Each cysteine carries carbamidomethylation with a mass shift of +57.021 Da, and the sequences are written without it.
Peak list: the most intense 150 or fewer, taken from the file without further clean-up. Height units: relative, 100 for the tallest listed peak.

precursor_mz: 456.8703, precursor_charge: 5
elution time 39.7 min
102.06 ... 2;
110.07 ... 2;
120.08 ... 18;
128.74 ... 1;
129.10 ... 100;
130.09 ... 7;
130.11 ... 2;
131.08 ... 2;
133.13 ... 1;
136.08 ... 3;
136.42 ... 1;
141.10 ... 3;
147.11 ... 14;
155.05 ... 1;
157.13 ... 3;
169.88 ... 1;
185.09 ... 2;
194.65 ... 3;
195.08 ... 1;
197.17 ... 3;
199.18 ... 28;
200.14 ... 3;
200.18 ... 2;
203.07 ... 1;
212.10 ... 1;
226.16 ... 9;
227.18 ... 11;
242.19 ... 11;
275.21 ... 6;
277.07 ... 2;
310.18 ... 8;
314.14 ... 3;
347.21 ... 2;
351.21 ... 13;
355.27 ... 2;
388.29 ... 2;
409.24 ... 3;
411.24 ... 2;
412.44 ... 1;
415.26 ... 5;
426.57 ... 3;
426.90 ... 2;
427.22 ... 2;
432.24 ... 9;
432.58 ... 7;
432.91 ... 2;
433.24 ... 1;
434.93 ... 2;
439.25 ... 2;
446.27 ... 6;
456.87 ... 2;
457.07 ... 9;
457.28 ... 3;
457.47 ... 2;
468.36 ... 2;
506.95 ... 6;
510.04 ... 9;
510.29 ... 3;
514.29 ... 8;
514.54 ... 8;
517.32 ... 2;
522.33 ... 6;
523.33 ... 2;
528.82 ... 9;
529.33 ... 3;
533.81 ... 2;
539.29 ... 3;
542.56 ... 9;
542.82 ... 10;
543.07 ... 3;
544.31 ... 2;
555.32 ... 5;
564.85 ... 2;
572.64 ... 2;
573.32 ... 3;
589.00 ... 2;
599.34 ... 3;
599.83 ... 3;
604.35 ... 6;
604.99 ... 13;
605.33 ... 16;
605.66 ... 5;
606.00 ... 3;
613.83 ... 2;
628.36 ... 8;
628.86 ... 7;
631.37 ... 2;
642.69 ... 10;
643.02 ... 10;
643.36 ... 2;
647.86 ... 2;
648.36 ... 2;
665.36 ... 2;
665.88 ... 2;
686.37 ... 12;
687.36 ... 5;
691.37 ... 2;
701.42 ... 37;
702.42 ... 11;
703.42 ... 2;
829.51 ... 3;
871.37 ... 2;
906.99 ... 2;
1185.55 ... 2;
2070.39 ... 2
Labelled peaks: y1 +K (147.11) | y2 +K (275.21) | y3 +L (388.29) | y3(2+) (194.65) | y6 +PSE (701.42) | y6(2+) (351.21) | y7 +K (829.51) | y7(2+) (415.26) | y9(2+) +NL (528.82) | y15(3+) (572.64) | y16(2+) +P (906.99) | y16(3+) (604.99) | y17(3+) +L (642.69) | b2 +IL (227.18) | b3 +K (355.27) | b4 +L (468.36) | b9(2+) (533.81) | y1-H2O (129.10) | y1-NH3 (130.09) | y11-NH3(2+) (599.34) | a2 (199.18) | parent(5+) (456.87) | internal-PSE (314.14) | internal-PSEL (427.22) | internal-PSELK (555.32) | immonium E (102.06) | y1-H2O 13C (130.11) | a2 13C (200.18) | y9(2+) 13C (529.33) | y16(3+) 13C (605.33) | y16(3+) 13C2 (605.66) | y16(3+) 13C3 (606.00) | y17(3+) 13C (643.02) | y17(3+) 13C2 (643.36) | y6 13C (702.42) | y6 13C2 (703.42)
Potential peptides:
1. ILKLPKEEDSANLKPSELKK (99%)
Mods: none
Calculated mass: 2279.3100 Da
Share of listed intensity explained: 56%
Bond coverage: 11 of 19
Organism: Homo sapiens
Residues whose order the peaks leave open: K6-D9, S10-A11, N12-L13, P15-E17

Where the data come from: Material from Homo sapiens was analysed. Recorded for this sample: extract: whole proteome; method: triplex SILAC (light/medium/heavy), basic reversed-phase fractionation, Q Exactive; silac mix: light DMSO, medium lenalidomide 1 uM, heavy lenalidomide 10 uM; fraction: 10. Cleaved with trypsin. The technique used to fragment the peptides was HCD.